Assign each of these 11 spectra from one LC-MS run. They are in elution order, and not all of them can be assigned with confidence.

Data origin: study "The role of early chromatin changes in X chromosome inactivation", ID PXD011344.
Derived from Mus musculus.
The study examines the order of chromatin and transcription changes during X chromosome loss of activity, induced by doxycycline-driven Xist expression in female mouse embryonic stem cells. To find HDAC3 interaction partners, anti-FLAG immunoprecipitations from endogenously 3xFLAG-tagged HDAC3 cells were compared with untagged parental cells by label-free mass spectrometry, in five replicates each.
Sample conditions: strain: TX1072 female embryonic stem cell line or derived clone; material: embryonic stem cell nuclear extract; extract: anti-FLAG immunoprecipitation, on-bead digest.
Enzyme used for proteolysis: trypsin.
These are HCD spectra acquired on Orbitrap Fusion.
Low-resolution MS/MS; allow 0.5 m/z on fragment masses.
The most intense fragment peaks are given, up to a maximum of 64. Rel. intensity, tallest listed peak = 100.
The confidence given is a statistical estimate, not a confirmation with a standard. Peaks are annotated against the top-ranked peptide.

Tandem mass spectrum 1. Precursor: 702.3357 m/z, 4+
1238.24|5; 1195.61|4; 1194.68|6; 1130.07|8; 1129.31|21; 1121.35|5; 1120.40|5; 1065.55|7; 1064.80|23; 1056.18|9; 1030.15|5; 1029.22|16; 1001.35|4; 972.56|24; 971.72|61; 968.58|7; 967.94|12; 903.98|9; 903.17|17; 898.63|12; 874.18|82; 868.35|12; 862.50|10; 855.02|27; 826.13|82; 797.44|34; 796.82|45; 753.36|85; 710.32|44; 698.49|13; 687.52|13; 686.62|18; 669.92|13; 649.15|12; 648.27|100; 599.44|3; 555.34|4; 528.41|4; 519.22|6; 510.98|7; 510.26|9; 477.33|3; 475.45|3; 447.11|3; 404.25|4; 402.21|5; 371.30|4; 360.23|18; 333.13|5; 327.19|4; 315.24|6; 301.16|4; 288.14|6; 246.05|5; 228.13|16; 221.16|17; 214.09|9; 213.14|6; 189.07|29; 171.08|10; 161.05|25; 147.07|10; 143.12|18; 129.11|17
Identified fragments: none made
Best candidate: unknown

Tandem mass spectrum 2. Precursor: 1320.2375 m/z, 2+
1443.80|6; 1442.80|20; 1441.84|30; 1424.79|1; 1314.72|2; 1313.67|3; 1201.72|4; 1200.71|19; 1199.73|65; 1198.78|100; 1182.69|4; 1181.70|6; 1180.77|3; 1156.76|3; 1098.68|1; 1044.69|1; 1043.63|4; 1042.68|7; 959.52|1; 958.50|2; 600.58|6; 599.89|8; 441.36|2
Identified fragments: none made
Best candidate: no peptide assigned

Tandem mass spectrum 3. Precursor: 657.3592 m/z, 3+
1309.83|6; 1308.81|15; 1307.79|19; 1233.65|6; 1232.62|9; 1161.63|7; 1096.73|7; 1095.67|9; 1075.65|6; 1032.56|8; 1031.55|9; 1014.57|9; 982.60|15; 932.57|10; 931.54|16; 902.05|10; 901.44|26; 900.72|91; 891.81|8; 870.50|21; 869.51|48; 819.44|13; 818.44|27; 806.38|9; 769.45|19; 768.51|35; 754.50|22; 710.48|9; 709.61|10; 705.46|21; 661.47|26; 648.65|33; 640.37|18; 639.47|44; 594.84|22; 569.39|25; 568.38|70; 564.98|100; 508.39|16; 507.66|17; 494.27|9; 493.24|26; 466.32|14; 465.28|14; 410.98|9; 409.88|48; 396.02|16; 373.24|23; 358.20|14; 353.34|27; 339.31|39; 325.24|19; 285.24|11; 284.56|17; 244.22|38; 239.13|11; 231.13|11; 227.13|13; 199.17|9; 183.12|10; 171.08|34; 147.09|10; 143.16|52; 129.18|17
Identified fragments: none made
Best candidate: no reliable match

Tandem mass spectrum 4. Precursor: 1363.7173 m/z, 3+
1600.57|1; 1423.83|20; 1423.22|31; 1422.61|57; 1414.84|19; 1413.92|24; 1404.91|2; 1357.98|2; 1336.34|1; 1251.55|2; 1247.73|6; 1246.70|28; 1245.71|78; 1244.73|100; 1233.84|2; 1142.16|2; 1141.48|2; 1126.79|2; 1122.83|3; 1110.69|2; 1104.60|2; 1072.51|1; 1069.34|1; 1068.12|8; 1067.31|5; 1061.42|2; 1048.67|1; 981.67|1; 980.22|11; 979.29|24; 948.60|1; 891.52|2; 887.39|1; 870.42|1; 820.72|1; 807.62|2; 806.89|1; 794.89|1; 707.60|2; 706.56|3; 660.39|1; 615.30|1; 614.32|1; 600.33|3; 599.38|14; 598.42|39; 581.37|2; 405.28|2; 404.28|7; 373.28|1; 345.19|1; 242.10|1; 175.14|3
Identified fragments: none made
Best candidate: no confident match

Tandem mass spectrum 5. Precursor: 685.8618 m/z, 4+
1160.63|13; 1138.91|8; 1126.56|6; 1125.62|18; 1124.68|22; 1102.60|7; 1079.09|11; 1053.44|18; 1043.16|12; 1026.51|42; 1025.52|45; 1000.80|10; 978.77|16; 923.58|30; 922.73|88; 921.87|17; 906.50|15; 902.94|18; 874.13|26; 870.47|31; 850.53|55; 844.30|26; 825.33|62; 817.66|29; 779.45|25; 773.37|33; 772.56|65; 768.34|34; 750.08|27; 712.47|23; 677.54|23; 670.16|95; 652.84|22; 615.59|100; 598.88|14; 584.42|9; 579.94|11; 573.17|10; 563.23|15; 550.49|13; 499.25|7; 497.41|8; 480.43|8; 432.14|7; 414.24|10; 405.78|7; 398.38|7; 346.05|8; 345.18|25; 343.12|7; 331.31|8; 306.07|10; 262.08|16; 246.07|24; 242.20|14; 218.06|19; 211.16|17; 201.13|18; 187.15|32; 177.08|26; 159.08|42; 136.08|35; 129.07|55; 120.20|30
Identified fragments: none made
Best candidate: unassigned

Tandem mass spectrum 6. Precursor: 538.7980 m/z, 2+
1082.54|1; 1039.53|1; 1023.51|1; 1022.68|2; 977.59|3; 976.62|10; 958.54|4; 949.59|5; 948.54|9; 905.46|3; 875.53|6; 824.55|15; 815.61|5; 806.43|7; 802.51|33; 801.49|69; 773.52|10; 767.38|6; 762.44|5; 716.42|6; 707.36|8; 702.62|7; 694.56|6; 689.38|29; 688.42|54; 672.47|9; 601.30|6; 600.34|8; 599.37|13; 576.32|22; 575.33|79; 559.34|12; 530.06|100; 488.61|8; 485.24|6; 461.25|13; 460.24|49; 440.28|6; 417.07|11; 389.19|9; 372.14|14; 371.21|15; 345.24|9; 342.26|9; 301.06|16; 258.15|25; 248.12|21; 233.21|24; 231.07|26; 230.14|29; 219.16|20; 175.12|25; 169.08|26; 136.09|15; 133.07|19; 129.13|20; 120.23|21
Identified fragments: y1 +R (175.12) | y3 +WV (460.24) | y4 +D (575.33) | y5 +I (688.42) | y6 +L (801.49) | y7 +F (948.54) | b3 +QFL (389.19) | b2-H2O (258.15) | b3-H2O (371.21) | b4-NH3 (485.24) | b5-H2O (599.37) | a2 (248.12) | precursor-H2O 2+ (530.06) | Imm-F (120.23) | y3 M+1 (461.25) | y4 M+1 (576.32) | y5 M+1 (689.38) | y6 M+1 (802.51) | y7 M+1 (949.59)
Best candidate: QFLIDWVR, almost certain, 99%
Matched intensity: 60% | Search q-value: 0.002 | Protein: ATP-dependent RNA helicase DHX29 (Dhx29, Q6PGC1)

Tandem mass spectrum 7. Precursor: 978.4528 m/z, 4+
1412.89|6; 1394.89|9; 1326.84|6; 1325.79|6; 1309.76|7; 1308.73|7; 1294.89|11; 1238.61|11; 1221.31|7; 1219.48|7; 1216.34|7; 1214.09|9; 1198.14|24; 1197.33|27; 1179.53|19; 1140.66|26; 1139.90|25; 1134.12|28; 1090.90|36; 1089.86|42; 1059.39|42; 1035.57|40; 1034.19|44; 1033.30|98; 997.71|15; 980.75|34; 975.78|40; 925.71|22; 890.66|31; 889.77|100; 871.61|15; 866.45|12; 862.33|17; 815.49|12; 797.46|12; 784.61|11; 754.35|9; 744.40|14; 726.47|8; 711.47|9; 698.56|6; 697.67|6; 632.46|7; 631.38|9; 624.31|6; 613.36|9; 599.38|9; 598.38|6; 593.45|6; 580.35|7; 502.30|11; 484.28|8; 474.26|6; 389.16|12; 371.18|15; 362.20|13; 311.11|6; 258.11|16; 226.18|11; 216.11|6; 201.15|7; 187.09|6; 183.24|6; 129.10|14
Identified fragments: none made
Best candidate: unassigned

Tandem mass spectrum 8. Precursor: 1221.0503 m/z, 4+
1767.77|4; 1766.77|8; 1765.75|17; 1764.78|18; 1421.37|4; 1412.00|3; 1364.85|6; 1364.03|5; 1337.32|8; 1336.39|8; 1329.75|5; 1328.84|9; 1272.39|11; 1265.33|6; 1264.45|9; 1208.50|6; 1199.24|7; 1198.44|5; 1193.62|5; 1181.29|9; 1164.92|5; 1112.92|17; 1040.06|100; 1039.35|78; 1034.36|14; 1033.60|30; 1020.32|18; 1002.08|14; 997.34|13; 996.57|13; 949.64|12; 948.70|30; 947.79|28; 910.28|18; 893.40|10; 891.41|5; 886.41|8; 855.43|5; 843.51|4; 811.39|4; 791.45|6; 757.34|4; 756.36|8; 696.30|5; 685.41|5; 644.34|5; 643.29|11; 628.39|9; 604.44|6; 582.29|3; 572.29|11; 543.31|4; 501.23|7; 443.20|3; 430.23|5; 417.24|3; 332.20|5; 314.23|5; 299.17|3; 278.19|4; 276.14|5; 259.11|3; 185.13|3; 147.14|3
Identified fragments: none made
Best candidate: no peptide assigned

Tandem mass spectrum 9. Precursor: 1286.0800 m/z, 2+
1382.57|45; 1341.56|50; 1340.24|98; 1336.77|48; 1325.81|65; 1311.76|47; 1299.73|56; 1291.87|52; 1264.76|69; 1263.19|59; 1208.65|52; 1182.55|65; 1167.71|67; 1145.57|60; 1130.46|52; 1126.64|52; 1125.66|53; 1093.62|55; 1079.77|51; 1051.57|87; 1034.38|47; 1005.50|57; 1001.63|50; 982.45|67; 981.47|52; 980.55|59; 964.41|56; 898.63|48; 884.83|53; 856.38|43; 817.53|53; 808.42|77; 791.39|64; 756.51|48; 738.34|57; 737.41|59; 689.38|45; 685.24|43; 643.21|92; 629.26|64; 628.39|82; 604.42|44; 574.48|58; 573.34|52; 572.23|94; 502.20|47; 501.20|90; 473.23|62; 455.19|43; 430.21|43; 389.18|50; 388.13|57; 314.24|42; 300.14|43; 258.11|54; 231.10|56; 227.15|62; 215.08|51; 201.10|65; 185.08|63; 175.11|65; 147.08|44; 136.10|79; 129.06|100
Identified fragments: none made
Best candidate: no confident match

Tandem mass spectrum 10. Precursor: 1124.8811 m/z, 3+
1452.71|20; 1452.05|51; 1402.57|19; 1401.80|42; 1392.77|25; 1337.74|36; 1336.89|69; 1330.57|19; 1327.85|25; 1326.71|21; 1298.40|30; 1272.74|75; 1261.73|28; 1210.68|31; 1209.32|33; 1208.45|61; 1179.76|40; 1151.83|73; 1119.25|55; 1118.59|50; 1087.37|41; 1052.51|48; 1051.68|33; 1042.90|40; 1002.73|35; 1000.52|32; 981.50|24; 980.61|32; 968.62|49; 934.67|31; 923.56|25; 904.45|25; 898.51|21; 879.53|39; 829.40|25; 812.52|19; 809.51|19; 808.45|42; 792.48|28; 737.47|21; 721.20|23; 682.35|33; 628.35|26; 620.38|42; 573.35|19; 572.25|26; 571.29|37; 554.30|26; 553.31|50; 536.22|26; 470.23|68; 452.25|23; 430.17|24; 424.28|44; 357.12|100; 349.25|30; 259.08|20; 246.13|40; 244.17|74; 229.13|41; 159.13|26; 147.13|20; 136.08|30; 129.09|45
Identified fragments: none made
Best candidate: no peptide assigned

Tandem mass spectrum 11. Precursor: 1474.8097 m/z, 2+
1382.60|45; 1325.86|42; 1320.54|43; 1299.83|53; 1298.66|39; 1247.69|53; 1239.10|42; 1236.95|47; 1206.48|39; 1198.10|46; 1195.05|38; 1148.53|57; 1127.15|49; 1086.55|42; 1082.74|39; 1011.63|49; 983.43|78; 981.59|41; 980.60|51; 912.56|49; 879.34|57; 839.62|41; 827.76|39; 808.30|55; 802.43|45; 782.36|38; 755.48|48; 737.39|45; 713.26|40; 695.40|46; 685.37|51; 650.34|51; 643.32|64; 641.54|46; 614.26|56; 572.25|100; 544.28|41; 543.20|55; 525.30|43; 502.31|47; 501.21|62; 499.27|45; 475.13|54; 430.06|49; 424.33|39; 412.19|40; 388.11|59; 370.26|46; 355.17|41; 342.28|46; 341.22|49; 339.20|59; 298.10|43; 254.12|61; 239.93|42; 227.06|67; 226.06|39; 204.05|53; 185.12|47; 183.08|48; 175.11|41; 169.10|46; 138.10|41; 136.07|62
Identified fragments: none made
Best candidate: not identified